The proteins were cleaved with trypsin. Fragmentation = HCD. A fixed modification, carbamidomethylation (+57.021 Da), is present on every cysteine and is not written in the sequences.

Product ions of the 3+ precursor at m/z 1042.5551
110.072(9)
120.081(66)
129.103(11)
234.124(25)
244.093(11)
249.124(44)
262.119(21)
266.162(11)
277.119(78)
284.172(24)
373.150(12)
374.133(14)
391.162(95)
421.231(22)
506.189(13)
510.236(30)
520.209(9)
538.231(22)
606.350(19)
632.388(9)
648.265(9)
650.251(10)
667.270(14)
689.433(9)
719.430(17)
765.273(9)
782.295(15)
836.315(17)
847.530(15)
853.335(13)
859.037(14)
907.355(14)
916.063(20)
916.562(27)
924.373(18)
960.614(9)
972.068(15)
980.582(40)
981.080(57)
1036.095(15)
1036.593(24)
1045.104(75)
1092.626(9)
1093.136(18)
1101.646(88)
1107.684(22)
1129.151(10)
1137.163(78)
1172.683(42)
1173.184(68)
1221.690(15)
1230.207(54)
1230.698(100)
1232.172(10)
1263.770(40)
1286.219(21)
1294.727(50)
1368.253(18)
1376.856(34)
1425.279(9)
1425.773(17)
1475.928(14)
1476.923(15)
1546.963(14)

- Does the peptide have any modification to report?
  No, nothing to report.

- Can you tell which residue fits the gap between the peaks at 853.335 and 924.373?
  Observed 71.038, residue mass 71.037, matched to alanine (A).

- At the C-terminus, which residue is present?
  K, lysine.

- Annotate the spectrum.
  - y2 +HK, 284.172
- y3 +H, 421.231
- y5 +GK, 606.350
- y6 +L, 719.430
- y7 +K, 847.530
- y8 +L, 960.614
- y9 +F, 1107.684
- y11 +GV, 1263.770
- y11++, 632.388
- y12 +I, 1376.856
- y13 +V, 1475.928
- y14 +A, 1546.963
- y16++ +GL, 859.037
- y17++ +N, 916.063
- y18++ +E, 980.582
- y19++ +E, 1045.104
- y20++ +L, 1101.646
- y21++ +A, 1137.163
- y22++ +A, 1172.683
- y23++ +D, 1230.207
- y24++ +E, 1294.727
- y25++ +F, 1368.253
- y26++ +N, 1425.279
- b2 +FE, 277.119
- b3 +N, 391.162
- b4 +F, 538.231
- b5 +E, 667.270
- b6 +D, 782.295
- b7 +A, 853.335
- b8 +A, 924.373
- y1-H2O, 129.103
- y2-H2O, 266.162
- y18-NH3++, 972.068
- y19-H2O++, 1036.095
- y19-NH3++, 1036.593
- y20-NH3++, 1093.136
- y23-NH3++, 1221.690
- b3-H2O, 373.150
- b3-NH3, 374.133
- b5-NH3, 650.251
- b6-NH3, 765.273
- b7-NH3, 836.315
- b8-NH3, 907.355
- a2, 249.124
- a4, 510.236
- internal NF-CO, 234.124
- internal EN, 244.093
- internal NF, 262.119
- internal NFED, 506.189
- internal ENFE, 520.209
- imm(H), 110.072
- imm(F), 120.081
- y17++ isotope, 916.562
- y18++ isotope, 981.080
- y22++ isotope, 1173.184
- y23++ isotope, 1230.698
- y26++ isotope, 1425.773
- y13 isotope, 1476.923

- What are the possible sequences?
  FENFEDAALEENGLAVIGVFLKLGKHHK (confidence 0.99)

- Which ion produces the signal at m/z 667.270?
  m/z 667.270 corresponds to b5, i.e. the first 5 residues (FENFE), charge 1+.

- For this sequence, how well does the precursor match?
  The calculated m/z equals 1042.5521; accordingly, the error equals +2.8 ppm.

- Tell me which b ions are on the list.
  b2, b3, b4, b5, b6, b7 and b8.